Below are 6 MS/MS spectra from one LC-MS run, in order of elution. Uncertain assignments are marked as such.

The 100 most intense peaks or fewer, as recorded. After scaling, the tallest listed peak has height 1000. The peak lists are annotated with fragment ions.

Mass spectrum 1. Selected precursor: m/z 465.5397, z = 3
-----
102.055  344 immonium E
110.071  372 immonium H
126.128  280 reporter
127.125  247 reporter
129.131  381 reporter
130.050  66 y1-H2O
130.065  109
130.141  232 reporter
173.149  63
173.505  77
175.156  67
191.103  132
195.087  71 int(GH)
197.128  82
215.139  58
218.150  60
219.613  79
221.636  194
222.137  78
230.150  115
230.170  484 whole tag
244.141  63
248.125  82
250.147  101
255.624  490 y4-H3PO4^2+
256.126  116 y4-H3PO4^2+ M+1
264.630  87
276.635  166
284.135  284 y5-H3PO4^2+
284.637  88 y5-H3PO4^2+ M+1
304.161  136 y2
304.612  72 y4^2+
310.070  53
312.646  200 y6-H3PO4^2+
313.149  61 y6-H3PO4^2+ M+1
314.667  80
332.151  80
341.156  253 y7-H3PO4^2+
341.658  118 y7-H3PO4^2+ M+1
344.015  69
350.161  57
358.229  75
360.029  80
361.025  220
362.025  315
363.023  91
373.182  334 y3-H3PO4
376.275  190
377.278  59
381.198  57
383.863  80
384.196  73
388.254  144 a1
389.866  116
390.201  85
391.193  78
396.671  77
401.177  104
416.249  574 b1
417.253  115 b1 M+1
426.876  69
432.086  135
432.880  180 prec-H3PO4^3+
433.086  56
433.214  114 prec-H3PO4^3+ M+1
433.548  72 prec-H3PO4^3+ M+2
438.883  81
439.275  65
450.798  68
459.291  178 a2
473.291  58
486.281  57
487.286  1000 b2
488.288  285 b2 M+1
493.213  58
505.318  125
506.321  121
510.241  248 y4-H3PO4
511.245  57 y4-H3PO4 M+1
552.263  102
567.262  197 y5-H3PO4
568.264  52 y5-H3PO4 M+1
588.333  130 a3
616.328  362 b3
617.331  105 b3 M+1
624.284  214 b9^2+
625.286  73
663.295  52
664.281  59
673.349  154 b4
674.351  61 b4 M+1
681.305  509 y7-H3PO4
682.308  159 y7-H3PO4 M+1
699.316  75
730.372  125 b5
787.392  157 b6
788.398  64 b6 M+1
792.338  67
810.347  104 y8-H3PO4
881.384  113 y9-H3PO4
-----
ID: [TMT6plex]-WAEGGGHS[Phospho]RE (0.99)
Theoretical neutral mass: 1393.5979 Da
Matched intensity: 67%
Protein match: Secretogranin-1 (CHGB, P05060)
Residues: 123-132

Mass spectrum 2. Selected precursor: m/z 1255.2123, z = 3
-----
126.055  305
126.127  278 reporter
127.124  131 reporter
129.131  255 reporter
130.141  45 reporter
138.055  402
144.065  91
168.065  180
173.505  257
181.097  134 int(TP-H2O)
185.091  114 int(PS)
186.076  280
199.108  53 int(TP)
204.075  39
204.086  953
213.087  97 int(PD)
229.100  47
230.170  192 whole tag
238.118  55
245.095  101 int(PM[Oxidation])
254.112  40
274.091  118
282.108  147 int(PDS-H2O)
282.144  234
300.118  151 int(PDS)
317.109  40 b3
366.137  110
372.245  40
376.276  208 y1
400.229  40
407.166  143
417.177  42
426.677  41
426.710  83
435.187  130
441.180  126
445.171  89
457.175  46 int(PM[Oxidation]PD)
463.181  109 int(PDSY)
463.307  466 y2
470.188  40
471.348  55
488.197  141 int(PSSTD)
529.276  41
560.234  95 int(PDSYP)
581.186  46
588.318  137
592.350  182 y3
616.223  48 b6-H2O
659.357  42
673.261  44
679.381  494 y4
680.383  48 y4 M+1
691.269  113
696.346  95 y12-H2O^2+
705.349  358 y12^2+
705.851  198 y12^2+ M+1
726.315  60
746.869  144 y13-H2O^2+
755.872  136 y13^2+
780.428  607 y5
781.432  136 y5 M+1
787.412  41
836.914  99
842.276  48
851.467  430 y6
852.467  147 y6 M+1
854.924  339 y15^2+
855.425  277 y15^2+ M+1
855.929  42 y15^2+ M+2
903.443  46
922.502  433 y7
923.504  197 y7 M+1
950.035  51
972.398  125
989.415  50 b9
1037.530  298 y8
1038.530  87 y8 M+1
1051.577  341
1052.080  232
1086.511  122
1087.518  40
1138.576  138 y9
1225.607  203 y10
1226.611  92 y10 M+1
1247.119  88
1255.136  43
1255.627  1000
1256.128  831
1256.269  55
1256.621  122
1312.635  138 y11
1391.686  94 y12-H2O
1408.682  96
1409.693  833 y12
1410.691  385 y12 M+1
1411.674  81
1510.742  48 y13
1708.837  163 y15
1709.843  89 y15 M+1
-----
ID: SNDSTEQNLSDGTPM[Oxidation]PDSYPTTPSSTDAATSESK[TMT6plex] (0.70) or SNDSTEQNLSDGTP[Oxidation]MPDSYPTTPSSTDAATSESK[TMT6plex] (0.20)
Protein match: E3 ubiquitin-protein ligase HUWE1 (HUWE1, Q7Z6Z7)
Residues: 2726-2759

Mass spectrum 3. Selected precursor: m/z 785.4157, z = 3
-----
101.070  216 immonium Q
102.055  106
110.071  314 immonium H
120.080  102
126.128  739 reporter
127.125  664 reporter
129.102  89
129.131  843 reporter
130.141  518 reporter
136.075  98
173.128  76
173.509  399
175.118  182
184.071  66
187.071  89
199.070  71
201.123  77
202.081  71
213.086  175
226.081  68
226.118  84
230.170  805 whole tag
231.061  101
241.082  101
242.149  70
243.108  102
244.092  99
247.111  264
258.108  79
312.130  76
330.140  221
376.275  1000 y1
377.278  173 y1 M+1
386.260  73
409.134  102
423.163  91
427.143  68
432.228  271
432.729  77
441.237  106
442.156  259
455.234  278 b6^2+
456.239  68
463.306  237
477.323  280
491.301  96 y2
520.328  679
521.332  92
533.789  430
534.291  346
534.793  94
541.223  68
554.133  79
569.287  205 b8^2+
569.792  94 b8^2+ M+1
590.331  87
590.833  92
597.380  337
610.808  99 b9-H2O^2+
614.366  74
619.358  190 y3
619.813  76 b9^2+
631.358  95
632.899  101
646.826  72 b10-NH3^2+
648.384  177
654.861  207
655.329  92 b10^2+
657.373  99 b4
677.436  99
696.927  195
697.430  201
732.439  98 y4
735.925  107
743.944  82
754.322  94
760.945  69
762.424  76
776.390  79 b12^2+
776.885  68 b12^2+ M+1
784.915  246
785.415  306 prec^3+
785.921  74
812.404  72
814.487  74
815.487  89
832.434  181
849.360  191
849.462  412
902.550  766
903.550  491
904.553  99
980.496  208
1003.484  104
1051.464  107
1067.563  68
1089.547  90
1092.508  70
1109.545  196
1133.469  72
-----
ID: [TMT6plex]-ADLQN[Deamidated]HLDTAQNALQDK[TMT6plex] (0.95)
Theoretical neutral mass: 2353.2279 Da
Matched intensity: 37%
Protein match: Early endosome antigen 1 (EEA1, Q15075)
Residues: 663-679

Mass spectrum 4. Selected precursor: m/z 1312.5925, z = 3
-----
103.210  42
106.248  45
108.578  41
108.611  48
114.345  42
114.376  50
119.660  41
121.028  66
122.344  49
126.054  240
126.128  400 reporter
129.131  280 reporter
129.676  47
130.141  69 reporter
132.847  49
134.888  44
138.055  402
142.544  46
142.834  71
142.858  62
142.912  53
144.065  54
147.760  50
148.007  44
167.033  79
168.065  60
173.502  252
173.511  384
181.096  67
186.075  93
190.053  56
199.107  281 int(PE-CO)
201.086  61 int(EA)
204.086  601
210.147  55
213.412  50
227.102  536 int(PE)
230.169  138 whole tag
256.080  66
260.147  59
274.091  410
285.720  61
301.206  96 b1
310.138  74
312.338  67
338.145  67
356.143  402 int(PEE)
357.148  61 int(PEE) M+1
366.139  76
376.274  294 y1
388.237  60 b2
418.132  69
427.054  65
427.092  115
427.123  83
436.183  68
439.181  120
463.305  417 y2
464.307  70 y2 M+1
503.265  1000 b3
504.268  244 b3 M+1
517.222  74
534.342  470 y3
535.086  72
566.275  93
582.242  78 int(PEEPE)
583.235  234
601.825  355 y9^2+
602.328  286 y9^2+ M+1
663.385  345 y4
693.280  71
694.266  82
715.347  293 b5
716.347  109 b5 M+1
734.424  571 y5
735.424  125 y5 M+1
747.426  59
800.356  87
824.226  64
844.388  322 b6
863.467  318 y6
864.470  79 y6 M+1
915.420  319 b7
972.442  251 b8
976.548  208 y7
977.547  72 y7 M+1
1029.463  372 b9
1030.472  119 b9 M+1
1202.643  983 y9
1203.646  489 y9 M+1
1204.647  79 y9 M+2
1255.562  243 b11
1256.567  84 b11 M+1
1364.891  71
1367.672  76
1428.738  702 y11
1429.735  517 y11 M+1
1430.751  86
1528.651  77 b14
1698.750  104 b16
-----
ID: [TMT6plex]-ASDPDEAGGPEGSEAVQSGT[Phospho]PEEPEPELEAEASK[TMT6plex] with an M+1 precursor (0.70) or [TMT6plex]-ASDPDEAGGPEGSEAVQS[Phospho]GTPEEPEPELEAEASK[TMT6plex] with an M+1 precursor (0.30)
Protein match: Nucleolar protein 3 (NOL3, O60936)
Residues: 130-163

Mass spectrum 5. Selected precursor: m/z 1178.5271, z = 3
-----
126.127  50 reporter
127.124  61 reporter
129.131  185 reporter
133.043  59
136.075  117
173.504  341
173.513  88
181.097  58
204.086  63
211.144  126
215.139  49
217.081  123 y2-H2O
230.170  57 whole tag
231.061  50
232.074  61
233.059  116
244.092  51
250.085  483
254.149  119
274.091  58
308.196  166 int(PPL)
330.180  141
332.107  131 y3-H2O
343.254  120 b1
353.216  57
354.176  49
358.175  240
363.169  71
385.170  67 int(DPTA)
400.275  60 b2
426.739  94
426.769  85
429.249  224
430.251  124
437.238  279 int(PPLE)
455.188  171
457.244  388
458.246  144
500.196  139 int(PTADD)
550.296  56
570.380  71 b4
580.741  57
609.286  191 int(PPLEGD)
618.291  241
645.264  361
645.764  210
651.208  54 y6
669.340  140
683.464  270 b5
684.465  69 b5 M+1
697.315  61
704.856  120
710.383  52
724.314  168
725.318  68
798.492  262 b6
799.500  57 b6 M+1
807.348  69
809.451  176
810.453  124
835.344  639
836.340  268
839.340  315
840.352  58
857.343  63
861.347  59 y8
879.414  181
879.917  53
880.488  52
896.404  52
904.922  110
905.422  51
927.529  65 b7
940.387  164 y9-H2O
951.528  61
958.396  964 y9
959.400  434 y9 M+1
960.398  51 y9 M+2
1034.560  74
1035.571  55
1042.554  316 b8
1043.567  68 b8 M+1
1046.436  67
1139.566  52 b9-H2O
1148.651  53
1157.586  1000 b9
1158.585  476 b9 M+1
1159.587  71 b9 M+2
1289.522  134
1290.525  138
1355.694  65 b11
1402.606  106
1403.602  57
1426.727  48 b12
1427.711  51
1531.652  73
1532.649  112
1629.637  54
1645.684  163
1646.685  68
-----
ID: [TMT6plex]-LGLGIDEDDPTADDTSAAVTEEMPPLEGDDDT (0.90)
Theoretical neutral mass: 3532.5613 Da
Matched intensity: 42%
Protein match: Heat shock protein HSP 90-alpha (HSP90AA1, P07900)
Residues: 694-725

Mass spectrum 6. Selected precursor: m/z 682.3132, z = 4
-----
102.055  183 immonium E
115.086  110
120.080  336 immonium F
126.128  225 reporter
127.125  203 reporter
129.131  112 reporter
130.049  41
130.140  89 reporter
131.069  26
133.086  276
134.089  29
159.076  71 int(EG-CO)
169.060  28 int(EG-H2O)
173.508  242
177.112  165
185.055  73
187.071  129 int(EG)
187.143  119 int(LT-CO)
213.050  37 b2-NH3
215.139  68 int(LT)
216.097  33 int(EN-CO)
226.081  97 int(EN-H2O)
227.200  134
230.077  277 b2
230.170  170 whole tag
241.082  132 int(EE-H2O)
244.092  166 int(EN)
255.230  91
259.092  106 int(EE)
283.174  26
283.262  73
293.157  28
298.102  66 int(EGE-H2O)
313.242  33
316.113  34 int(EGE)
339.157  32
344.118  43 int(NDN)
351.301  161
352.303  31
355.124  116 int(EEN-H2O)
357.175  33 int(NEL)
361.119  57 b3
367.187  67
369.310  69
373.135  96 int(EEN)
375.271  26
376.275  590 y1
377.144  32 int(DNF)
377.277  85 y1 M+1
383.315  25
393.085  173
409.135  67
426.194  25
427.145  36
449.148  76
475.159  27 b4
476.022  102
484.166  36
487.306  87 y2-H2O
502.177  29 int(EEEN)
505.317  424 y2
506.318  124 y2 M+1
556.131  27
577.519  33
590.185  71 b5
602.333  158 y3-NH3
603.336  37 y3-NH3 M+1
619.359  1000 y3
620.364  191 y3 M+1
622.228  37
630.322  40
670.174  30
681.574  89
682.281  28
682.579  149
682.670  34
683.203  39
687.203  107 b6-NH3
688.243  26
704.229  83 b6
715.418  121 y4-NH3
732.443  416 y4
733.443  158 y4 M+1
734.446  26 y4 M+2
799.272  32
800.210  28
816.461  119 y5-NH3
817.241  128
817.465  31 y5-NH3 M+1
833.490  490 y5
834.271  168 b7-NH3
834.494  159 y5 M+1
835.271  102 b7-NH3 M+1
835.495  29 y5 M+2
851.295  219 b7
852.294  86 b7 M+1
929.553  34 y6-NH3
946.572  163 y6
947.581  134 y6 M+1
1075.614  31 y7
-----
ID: DNMNDNFLEGEEENELTLNEK[TMT6plex] (0.99)
Theoretical neutral mass: 2725.2228 Da
Matched intensity: 74%
Protein match: Secretogranin-1 (CHGB, P05060)
Residues: 540-560

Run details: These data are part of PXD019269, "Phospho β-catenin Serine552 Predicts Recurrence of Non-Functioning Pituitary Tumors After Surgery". The sample comes from Homo sapiens. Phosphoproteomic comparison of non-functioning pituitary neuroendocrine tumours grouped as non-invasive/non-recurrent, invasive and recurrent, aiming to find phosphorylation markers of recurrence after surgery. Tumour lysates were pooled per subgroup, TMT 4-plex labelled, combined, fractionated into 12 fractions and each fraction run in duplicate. SDS lysis of frozen tumour tissue, pooling per subgroup, trypsin digestion, TMT 4-plex labelling, basic pH RP fractionation into 12 fractions, TiO2 phosphopeptide enrichment; nanoLC-MS/MS on Orbitrap Fusion/Velos, HCD, data-dependent. Digest: trypsin. Fragmented using HCD.